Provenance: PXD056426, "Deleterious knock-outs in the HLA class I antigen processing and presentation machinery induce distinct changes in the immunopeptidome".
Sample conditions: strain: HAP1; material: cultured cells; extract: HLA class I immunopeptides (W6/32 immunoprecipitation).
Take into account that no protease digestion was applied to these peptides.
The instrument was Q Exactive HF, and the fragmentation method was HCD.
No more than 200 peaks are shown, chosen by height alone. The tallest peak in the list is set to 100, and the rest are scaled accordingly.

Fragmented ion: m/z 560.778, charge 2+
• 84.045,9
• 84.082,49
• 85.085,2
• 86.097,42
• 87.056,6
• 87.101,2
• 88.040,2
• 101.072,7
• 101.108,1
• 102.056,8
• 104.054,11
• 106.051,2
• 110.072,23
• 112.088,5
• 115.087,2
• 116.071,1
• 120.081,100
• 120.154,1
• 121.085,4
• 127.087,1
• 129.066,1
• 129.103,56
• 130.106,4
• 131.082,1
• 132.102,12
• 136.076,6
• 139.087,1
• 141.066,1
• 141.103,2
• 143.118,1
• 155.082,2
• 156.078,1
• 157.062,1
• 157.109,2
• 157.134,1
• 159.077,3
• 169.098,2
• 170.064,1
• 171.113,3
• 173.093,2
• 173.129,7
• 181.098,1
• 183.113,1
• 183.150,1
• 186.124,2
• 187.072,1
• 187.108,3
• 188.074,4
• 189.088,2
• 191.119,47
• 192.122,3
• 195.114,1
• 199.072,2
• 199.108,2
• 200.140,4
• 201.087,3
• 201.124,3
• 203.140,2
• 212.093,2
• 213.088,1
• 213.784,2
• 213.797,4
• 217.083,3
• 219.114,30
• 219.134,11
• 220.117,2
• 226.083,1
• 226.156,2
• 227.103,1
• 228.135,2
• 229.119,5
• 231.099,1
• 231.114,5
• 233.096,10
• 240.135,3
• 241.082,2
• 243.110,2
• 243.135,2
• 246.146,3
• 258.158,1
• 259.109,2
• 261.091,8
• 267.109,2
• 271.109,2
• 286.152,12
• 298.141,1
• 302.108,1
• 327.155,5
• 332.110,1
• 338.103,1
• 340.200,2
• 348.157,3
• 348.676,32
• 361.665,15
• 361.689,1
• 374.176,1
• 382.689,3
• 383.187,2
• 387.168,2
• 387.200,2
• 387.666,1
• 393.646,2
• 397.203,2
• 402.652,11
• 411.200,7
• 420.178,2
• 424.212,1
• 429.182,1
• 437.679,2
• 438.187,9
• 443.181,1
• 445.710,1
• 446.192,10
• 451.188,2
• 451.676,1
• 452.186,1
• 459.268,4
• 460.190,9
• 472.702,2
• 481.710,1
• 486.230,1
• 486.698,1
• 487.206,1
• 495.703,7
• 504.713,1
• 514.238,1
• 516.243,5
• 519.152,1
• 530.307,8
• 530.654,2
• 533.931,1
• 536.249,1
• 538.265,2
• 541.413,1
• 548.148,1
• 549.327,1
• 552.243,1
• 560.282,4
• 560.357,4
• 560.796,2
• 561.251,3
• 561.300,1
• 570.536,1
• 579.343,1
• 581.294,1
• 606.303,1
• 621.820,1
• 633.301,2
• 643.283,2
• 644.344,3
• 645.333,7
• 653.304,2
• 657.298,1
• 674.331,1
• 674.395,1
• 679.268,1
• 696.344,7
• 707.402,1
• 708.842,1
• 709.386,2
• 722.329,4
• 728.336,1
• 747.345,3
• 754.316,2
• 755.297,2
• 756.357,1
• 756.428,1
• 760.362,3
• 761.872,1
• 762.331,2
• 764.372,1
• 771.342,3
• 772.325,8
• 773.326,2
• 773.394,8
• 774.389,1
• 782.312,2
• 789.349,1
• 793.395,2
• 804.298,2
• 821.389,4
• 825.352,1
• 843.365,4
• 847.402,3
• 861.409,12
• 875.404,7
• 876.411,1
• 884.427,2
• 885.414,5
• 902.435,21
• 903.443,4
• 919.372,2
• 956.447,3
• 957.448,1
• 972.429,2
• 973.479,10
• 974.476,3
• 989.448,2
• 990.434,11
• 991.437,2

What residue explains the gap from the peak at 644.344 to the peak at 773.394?
Difference 129.050, in line with glutamate (E) (residue mass 129.043).

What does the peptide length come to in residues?
9 residues in total.

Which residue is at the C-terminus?
L/I = leucine or isoleucine.

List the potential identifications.
FAEERNQNL
Certainty: 99%

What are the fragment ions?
{"84.045": "imm E-H2O", "86.097": "imm L/I", "87.056": "imm N", "87.101": "imm L/I isotope", "101.072": "imm Q", "102.056": "imm E", "112.088": "imm R-NH3", "120.081": "imm F", "121.085": "imm F isotope", "132.102": "y1", "191.119": "a2", "192.122": "a2 isotope", "219.114": "b2", "220.117": "b2 isotope", "228.135": "y2-H2O", "229.119": "y2-NH3", "246.146": "y2", "348.157": "b3", "374.176": "b6^2", "387.200": "y6^2", "486.230": "internal AEER", "633.301": "b5", "644.344": "y5", "747.345": "b6", "773.394": "y6", "875.404": "b7", "876.411": "b7 isotope", "884.427": "y7-H2O", "885.414": "y7-NH3", "902.435": "y7", "903.443": "y7 isotope", "956.447": "y8-NH3", "957.448": "y8-NH3 isotope", "972.429": "b8-NH3", "973.479": "y8", "974.476": "y8 isotope", "989.448": "b8"}